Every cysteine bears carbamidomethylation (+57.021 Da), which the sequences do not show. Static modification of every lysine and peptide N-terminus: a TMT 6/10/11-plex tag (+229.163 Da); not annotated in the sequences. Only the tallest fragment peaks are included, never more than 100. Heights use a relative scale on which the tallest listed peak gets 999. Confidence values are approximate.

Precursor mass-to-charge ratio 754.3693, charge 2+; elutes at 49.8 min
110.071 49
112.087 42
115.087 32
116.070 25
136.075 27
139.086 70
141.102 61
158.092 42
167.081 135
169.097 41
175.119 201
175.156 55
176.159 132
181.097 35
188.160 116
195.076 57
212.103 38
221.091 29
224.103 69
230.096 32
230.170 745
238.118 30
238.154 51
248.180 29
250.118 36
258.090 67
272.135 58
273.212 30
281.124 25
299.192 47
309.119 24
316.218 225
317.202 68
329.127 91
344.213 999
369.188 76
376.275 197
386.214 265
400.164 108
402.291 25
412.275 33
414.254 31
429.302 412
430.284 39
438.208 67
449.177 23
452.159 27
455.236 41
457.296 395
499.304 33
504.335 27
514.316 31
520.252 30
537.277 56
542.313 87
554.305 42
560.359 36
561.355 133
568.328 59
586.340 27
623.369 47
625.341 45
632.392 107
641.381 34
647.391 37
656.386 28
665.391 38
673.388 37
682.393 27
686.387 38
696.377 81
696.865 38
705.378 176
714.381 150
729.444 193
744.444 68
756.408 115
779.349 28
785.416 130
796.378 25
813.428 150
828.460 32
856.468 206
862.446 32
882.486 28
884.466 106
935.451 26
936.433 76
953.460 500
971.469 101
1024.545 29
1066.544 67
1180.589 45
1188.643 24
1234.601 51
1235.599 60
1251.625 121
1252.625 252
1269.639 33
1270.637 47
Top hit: NIPCAAVS(+79.97)PNR (almost certain, 99%)
Chemical formula: C57[13C]4H104N18[15N]O21PS | Calculated mass: 1506.7217 Da | Precursor mass error: +1.6 ppm | Explained intensity: 53% | Bonds covered: 6 of 10 | Species: Homo sapiens | Observed mass: 1506.724 Da | Order not shown by the fragments: P3-C4, A6-S8, P9-N10
Assignments: y1 (175.119); y3 (386.214); b1 (344.213); b2 (457.296); b4 (714.381); b5 (785.416); y1-NH3 (158.092); y2-NH3 (272.135); y3-NH3 (369.188); y4-H3PO4 (455.236); y5-H3PO4 (554.305); y6-H3PO4 (625.341); y9-H3PO4 (953.460); y10-H3PO4 (1066.544); b8-H3PO4 (1024.545); a1 (316.218); a2 (429.302); a4 (686.387); precursor-H3PO4²⁺ (705.378); int PN (212.103); int PC-CO (230.096); int PC (258.090); int PCA (329.127); int PCAA (400.164); R-NH3 immonium (112.087); whole tag (230.170)

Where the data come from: The biological material was derived from Homo sapiens. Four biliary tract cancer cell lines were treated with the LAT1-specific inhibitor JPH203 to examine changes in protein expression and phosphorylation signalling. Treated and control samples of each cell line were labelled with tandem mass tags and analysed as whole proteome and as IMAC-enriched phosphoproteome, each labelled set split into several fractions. Conditions of this sample: strain: KKU-100; material: biliary tract cancer cells; extract: IMAC phosphopeptide enrichment. Digestion enzyme: trypsin. Data acquired on Q Exactive.